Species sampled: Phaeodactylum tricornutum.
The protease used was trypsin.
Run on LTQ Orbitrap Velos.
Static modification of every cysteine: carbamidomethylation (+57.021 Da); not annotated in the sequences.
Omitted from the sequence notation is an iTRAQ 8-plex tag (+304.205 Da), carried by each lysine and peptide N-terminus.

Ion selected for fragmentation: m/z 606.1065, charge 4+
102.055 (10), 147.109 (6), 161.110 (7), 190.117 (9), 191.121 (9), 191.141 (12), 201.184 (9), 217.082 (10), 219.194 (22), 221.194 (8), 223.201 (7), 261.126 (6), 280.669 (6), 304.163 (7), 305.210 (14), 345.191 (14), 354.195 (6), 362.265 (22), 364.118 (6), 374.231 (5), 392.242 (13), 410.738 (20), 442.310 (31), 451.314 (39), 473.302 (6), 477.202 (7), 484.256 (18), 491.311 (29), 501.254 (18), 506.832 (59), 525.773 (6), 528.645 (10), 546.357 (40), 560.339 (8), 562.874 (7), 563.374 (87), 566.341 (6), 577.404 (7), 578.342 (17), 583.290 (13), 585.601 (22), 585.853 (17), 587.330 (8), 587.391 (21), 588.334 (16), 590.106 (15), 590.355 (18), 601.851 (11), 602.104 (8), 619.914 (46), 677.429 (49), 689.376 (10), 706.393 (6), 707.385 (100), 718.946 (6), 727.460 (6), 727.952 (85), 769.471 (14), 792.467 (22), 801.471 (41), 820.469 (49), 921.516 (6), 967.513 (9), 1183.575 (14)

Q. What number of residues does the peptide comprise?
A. 13 residues long.

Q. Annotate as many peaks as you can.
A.
ion	m/z
E immonium	102.055
int. SE	217.082
int. LM[Oxidation]	261.126
tag ion	305.210
int. M[Oxidation]TN[Deamidated]	364.118
b1	392.242
y2^2+	442.310
y1	451.314
b2-H2O	473.302
int. SELM[Oxidation]	477.202
b2	491.311
y3^2+	506.832
y4^2+	563.374
b3	578.342
p-CH4SO^4+	590.106
p-CH4SO^4+ isotope	590.355
p-NH3^4+	601.851
p-NH3^4+ isotope	602.104
y5^2+	619.914
y6^2+	677.429
b4-H2O	689.376
b4	707.385
y7-H2O^2+	718.946
y7^2+	727.952
y8-CH4SO^2+	769.471
y8-H2O^2+	792.467
y8^2+	801.471
b5	820.469
b8	1183.575

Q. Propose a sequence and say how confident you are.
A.
- SVSELM[Oxidation]TN[Deamidated]IIEKK, probability 99%

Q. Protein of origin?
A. Uncharacterized protein (PTTT1_LOCUS12891, A0A8J9S1Z5), residues 324 to 336.

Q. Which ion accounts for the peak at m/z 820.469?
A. m/z: 820.469 | Ion: b5 | Description: the first 5 residues (SVSEL), charge 1+

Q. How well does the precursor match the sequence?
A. The theoretical value, m/z 606.1064, yields a relative error of +0.2 ppm.

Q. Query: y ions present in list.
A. y1, y2, y3, y4, y5, y6, y7 and y8.